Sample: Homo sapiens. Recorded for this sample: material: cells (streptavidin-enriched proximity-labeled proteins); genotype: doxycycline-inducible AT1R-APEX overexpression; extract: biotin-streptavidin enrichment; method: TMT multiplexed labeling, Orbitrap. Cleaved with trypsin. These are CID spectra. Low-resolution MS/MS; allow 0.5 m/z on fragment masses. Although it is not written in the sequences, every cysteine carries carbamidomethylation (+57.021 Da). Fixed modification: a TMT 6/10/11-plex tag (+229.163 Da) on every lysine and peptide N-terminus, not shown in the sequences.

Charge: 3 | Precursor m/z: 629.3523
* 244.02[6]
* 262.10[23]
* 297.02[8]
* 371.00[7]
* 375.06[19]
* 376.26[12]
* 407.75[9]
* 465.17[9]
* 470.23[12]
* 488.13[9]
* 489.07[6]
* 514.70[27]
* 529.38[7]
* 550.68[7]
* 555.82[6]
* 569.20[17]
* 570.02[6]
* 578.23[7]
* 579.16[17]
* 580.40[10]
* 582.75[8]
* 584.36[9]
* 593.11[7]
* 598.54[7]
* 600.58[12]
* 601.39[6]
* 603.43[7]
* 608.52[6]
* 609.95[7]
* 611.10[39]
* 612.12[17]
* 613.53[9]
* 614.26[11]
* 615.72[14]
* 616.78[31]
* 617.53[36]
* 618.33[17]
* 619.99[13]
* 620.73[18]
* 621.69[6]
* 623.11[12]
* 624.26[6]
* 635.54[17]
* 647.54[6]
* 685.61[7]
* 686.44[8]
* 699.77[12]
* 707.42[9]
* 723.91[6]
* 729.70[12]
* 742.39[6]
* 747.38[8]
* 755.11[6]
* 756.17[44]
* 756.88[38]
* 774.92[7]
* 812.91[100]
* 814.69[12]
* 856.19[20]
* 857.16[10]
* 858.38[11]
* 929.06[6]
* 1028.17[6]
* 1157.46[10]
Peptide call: DDLIQDVEIQIISR 99%
PTMs: only the fixed ones | Elemental formula: C79[13C]4H141N20[15N]O28 | Cleavages seen: 6 of 13 | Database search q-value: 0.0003
Ion assignments: 262.10 = y2, 598.54 = y5-H2O, 616.78 = y5, 686.44 = b4, 729.70 = y6, 756.17 = b11++, 812.91 = b12++, 814.69 = b5